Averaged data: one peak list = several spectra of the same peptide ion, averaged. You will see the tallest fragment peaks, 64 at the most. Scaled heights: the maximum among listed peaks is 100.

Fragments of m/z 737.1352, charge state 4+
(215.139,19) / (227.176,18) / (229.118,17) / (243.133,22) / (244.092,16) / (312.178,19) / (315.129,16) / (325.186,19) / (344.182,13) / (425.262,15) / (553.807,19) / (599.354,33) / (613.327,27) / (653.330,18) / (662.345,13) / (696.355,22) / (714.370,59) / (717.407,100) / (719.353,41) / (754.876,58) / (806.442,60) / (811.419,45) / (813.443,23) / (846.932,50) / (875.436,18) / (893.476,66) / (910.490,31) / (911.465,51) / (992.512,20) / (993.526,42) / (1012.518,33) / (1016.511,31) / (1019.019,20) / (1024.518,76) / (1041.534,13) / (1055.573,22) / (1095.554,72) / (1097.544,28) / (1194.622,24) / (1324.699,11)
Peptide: LLEQETPVTLEALADQVAMSPFHLHR
Certainty: near certain, 99%
Modified residues: none
Molecular formula: C131H209N35O40S
Cleavages seen: 16 of 25
Organism: Escherichia coli
Assigned peaks:
312.178 y2
425.262 y3
806.442 y6
893.476 y7
1024.518 y8
1095.554 y9
1194.622 y10
719.353 y12++
754.876 y13++
846.932 y15++
911.465 y16++
227.176 b2
714.370 b6
811.419 b7
910.490 b8
1324.699 b12
653.330 y11-NH3++
696.355 b6-H2O
993.526 b9-H2O
215.139 int. TL
243.133 int. LE
244.092 int. DQ
315.129 int. ADQ
344.182 int. TLE

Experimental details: Species sampled: Escherichia coli. Fragmentation mode: HCD.